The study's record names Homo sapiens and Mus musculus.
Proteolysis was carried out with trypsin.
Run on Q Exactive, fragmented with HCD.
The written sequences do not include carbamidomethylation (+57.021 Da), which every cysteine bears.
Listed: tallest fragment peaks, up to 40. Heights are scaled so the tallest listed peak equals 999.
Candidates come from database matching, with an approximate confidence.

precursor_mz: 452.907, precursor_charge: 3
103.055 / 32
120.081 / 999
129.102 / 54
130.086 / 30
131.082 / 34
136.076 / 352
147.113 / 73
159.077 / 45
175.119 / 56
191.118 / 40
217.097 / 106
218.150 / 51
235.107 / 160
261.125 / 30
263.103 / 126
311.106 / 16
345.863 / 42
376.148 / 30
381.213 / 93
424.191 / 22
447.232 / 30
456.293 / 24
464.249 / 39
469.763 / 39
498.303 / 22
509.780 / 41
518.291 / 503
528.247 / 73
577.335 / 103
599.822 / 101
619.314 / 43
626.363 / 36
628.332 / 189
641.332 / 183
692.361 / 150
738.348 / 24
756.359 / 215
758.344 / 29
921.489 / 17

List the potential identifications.
1. TGYPYRYPALR - secure, 99%

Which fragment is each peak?
y8++ at 518.291; imm(Y) at 136.076; y10++ at 628.332; y9++ at 599.822; y1 at 175.119; b2 at 159.077; y8+++ at 345.863; y8-NH3++ at 509.780; y7++ at 469.763; a2 at 131.082; parent-NH3+++ at 447.232; y4 at 456.293; y7-NH3 at 921.489